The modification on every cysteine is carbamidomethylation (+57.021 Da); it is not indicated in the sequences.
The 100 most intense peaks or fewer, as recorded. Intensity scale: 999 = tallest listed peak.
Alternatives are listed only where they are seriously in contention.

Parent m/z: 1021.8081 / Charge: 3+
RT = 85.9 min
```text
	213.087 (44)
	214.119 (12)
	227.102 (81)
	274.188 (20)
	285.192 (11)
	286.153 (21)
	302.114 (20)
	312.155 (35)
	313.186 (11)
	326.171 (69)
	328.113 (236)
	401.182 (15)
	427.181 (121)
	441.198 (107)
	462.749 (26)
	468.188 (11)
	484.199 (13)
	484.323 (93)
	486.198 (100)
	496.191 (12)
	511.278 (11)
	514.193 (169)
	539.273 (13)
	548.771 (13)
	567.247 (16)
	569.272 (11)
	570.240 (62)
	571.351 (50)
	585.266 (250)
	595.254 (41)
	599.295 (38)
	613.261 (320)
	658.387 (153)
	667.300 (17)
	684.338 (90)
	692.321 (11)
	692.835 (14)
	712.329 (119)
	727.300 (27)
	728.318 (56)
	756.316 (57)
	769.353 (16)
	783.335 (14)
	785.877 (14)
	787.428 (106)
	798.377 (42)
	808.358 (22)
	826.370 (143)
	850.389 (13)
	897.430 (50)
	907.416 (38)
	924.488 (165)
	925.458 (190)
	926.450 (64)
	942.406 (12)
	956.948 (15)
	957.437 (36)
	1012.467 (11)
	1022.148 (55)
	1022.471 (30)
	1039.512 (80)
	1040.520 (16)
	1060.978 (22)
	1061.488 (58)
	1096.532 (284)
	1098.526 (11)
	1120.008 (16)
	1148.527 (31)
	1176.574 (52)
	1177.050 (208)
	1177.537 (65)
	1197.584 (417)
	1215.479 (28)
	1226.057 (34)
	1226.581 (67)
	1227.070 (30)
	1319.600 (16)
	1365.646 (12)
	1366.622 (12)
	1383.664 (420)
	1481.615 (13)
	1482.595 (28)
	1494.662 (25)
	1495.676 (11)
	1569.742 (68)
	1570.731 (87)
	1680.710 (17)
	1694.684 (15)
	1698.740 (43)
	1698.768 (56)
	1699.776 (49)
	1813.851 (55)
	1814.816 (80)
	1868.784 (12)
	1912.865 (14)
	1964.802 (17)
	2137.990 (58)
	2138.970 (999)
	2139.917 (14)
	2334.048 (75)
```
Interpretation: VPDDWVGGVPEVDEWWTGDHESSPIVR, 0.99
Calculated mass: 3062.4046 Da
Error: -0.7 ppm
Share of listed intensity explained: 75%
Cleavages seen: 21 of 26
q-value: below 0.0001
Protein match: Uncharacterized protein (SMACR_01063, A0A8S8ZGW3)
Residues: 497-523
Order not fixed by the main ion series: V1-D3, P10-E11, P24-I25, V26-R27
Matched peaks: 213.087 -> PD internal | 214.119 -> VGG internal | 227.102 -> PE internal | 274.188 -> y2 | 286.153 -> WV internal | 302.114 -> DW internal | 312.155 -> b3 | 313.186 -> VGGV internal | 326.171 -> VPE internal | 328.113 -> PDD internal | 401.182 -> DWV internal | 427.181 -> b4 | 441.198 -> PEVD internal | 462.749 -> y8^2 | 484.323 -> y4 | 514.193 -> PDDW internal | 548.771 -> y10^2 | 570.240 -> PEVDE internal | 571.351 -> y5 | 585.266 -> a5 | 595.254 -> b5-H2O | 599.295 -> y11^2 | 613.261 -> b5 | 658.387 -> y6 | 684.338 -> a6 | 712.329 -> b6 | 756.316 -> PEVDEW internal | 769.353 -> b7 | 787.428 -> y7 | 798.377 -> a8 | 808.358 -> b8-H2O | 826.370 -> b8 | 907.416 -> y15^2 | 924.488 -> y8 | 956.948 -> y16^2 | 1012.467 -> y17-H2O^2 | 1039.512 -> y9 | 1040.520 -> y9 13C | 1060.978 -> y18-H2O^2 | 1061.488 -> y18-NH3^2 | 1096.532 -> y10 | 1197.584 -> y11 | 1365.646 -> b13 | 1366.622 -> y12-NH3 | 1383.664 -> y12 | 1494.662 -> b14 | 1495.676 -> b14 13C | 1569.742 -> y13 | 1698.768 -> y14 | 1699.776 -> y14 13C | 1912.865 -> y16 | 2138.970 -> y18 | 2139.917 -> b19 | 2334.048 -> y21-H2O

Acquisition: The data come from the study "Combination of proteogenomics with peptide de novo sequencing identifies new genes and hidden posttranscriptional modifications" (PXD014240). Sample source (organism): Sordaria macrospora. Experimental condition: strain: R19027 (wild type); genotype: wild type; genome: PRJNA391581; material: mycelium; time: 7 days; medium: BMM liquid medium; method: trypsin digestion, pH 8. The protease used was trypsin.